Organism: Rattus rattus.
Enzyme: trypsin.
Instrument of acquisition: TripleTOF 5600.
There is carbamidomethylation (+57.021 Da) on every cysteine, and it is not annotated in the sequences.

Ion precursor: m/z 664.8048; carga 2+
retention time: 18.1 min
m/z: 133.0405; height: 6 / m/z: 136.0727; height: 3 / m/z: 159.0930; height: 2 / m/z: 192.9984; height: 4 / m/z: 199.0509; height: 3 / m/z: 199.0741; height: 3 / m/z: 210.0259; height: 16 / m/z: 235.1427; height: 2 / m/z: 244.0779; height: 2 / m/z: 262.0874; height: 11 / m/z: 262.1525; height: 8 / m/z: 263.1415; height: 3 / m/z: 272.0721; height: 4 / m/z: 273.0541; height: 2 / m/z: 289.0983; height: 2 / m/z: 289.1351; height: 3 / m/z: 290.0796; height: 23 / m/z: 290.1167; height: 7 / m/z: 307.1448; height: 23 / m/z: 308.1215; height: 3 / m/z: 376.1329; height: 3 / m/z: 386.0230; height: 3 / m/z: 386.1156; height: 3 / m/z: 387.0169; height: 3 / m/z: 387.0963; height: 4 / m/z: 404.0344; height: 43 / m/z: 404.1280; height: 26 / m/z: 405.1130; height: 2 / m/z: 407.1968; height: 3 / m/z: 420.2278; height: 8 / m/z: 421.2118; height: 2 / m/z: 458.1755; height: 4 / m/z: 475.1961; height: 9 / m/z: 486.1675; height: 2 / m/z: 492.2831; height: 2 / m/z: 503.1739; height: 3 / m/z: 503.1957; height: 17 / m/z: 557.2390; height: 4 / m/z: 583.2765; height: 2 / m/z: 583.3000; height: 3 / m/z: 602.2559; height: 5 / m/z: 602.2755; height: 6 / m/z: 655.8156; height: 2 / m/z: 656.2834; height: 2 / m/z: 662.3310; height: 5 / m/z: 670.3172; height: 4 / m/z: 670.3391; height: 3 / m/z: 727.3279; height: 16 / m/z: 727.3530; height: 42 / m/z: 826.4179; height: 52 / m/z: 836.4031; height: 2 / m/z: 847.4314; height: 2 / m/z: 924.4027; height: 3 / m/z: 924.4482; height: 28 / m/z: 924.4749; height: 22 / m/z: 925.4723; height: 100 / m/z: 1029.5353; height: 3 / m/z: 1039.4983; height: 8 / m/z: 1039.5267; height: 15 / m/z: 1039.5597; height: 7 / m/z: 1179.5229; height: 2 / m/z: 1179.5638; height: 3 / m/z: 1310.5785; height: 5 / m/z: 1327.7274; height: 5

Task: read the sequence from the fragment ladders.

A neutral mass of 1327.595 Da follows from the precursor at m/z 664.8048 with charge 2+.

y ions: C-terminus first, starting mass water plus a proton (19.018):
y2 307.1448: +288.1270 = a gap (could be C(+57.02) + K, in either order)
y3 420.2278: +113.0830 = L/I
y4 583.3000: +163.0722 = Y
y5 670.3172: +87.0172 = S
y6 727.3530: +57.0358 = G
y7 826.4179: +99.0649 = V
y8 925.4723: +99.0544 = V
y9 1039.5267: +114.0544 = N
MH+ minus the last y ion: 289.08 = a gap (could be C(+57.02) + E, in either order)

b series from the N-terminal end, starting value H+ (1.007):
b2 290.0796: +289.0723 = a gap (could be C(+57.02) + E, in either order)
b3 404.1280: +114.0484 = N
b4 503.1957: +99.0677 = V
b5 602.2559: +99.0602 = V

Together the steps give (289.0723 Da)NVVGSYL(288.1270 Da), with each open stretch written as its mass. L is written for L/I.

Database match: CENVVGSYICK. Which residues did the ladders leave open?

289.0723: C[Carbamidomethyl]E, 289.073 by calculation
288.1270: C[Carbamidomethyl]K, 288.126 by calculation
Its calculated mass is 1327.590 Da, and the precursor gives 1327.595.

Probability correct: 0.99
Assigned peaks: [(133.0405, "a1"), (262.0874, "a2"), (272.0721, "b2-18"), (289.1351, "y2-18"), (290.0796, "b2"), (290.1167, "y2-17"), (307.1448, "y2"), (376.1329, "a3"), (386.1156, "b3-18"), (387.0963, "b3-17"), (404.1280, "b3"), (407.1968, "int. VGSY"), (420.2278, "y3"), (421.2118, "int. GSYI"), (475.1961, "a4"), (486.1675, "b4-17"), (503.1957, "b4"), (583.3000, "y4"), (602.2559, "b5"), (656.2834, "precursor-17^2"), (670.3172, "y5"), (727.3530, "y6"), (826.4179, "y7"), (925.4723, "y8"), (1039.5267, "y9")]